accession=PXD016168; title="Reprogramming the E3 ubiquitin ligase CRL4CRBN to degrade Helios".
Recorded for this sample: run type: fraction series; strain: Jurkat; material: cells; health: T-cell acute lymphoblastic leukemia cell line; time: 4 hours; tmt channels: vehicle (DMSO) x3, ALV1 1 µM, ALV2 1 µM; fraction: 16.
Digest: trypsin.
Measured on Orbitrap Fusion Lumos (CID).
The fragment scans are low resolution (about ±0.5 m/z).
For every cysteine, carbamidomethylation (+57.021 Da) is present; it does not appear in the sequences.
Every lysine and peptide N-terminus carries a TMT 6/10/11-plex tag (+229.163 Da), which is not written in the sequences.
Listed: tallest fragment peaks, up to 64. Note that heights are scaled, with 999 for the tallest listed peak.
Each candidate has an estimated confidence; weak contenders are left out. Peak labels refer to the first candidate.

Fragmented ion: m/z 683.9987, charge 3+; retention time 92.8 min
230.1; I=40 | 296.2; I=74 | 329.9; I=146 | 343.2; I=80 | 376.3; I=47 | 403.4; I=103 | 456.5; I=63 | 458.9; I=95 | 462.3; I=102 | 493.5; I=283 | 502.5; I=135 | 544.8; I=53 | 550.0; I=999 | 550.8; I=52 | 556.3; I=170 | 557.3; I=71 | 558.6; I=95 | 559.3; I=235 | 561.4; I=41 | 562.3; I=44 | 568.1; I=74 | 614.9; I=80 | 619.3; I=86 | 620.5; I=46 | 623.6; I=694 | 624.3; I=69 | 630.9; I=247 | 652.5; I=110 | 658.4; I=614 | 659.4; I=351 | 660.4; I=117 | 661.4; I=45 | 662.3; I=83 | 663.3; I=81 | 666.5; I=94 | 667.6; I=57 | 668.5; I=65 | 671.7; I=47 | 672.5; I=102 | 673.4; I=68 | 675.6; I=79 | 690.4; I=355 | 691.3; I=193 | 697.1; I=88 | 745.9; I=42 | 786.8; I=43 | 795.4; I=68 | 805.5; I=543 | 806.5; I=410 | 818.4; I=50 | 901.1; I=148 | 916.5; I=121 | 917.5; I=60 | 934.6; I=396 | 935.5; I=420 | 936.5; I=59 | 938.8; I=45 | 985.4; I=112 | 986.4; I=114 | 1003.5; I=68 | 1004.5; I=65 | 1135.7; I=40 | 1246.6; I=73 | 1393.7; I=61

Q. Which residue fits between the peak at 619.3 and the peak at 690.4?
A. The spacing comes out at 71.1. That corresponds to alanine (A), residue mass 71.0.

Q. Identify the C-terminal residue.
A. Arginine (R)

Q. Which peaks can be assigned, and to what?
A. y6²⁺ = 329.9; y7²⁺ = 403.4; y8-H2O²⁺ or b6²⁺ = 458.9; y4 = 462.3; b7²⁺ = 502.5; b8-H2O²⁺ = 550.0; y5 = 561.4; y10²⁺ = 568.1; b3 = 619.3; b3 isotope = 620.5; b9²⁺ = 623.6; y6 = 658.4; a4 = 662.3; b4 = 690.4; b4 isotope = 691.3; b10²⁺ = 697.1; y7 = 805.5; b6 = 916.5; y8 = 934.6; b7-H2O = 985.4; b7-NH3 = 986.4; b7 = 1003.5

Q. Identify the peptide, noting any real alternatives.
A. DNCAPESIEFPVSEAR
Assignment confidence: 99%
Alternatives: none